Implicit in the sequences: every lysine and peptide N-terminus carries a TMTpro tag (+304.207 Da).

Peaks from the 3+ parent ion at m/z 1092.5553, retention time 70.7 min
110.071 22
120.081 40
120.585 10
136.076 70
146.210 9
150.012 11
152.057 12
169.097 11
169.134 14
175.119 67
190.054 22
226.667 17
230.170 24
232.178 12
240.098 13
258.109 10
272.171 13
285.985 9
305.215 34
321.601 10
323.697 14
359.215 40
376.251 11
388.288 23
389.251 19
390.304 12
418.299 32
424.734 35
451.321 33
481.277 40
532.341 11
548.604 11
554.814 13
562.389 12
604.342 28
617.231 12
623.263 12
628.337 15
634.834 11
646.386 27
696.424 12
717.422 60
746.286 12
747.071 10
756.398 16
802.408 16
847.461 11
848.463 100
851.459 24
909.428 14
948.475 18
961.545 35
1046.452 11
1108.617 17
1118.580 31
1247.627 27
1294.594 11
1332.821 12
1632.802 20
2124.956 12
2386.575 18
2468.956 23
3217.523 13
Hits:
- INNAMIFSSYVVEQQEGLNTESQTLR: 0.99
Error: -0.7 ppm; Explained intensity: 48%; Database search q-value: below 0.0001; From protein: Zinc finger protein 462 (ZNF462, Q96JM2); Residues: 953-978; Order not fixed by the main ion series: S8-Q15, G17-L18, N19-E21, S22-Q23, T24-L25
Peak annotations: [(120.081, "immonium F"), (136.076, "immonium Y"), (175.119, "y1"), (240.098, "int EQ-H2O"), (258.109, "int EQ"), (305.215, "intact tag"), (389.251, "y3"), (390.304, "a1"), (418.299, "b1"), (532.341, "b2"), (604.342, "y5"), (646.386, "b3"), (717.422, "b4"), (848.463, "b5"), (948.475, "y8"), (961.545, "b6"), (1108.617, "b7"), (1118.580, "y10"), (1247.627, "y11")]

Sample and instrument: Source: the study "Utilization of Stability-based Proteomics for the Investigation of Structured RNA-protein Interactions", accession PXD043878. Source organism: Homo sapiens. Experimental condition: strain: LNCaP; material: nuclear lysate. The digestion used trypsin. Fragmentation: HCD; instrument: Orbitrap Exploris 480.